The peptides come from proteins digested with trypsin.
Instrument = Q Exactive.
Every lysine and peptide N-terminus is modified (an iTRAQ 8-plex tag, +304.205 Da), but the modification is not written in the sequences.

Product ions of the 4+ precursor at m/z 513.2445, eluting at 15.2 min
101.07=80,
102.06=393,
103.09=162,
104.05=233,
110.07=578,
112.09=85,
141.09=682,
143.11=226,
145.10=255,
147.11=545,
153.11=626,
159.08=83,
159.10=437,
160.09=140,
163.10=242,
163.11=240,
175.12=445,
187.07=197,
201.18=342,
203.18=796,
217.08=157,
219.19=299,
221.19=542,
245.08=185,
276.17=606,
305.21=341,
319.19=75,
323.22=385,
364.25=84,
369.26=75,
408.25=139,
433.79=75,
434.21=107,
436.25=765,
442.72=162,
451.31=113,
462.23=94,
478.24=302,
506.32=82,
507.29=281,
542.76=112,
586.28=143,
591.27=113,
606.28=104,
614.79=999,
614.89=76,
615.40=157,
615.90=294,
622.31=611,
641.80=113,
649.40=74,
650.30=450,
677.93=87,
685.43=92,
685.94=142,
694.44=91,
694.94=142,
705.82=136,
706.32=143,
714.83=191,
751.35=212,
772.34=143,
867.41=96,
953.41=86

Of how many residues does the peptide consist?
Residues: 16.

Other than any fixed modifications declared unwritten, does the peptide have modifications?
No modification to report.

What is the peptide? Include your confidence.
MADEAGSEAHREGETR (prob. 99%)

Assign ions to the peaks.
y(1) at 175.12, y(2) at 276.17, y(4) at 462.23, y(5) at 591.27, y(7)²⁺ at 442.72, y(8)²⁺ at 478.24, y(9)²⁺ at 542.76, y(10)²⁺ at 586.28, y(11)²⁺ at 614.79, y(12)²⁺ at 650.30, y(13)²⁺ at 714.83, y(14)²⁺ at 772.34, b(2) at 507.29, y(7)-NH3 at 867.41, y(7)-NH3²⁺ at 434.21, y(11)-NH3²⁺ at 606.28, y(12)-NH3²⁺ at 641.80, y(13)-H2O²⁺ at 705.82, y(13)-NH3²⁺ at 706.32, internal AD-CO at 159.08, internal AD at 187.07, internal SE at 217.08, internal DE at 245.08, Imm-E at 102.06, Imm-M at 104.05, Imm-H at 110.07, Imm-R-NH3 at 112.09

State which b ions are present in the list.
b2.

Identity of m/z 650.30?
m/z 650.30, ion y(12)²⁺, the last 12 residues (AGSEAHREGETR), charge 2+.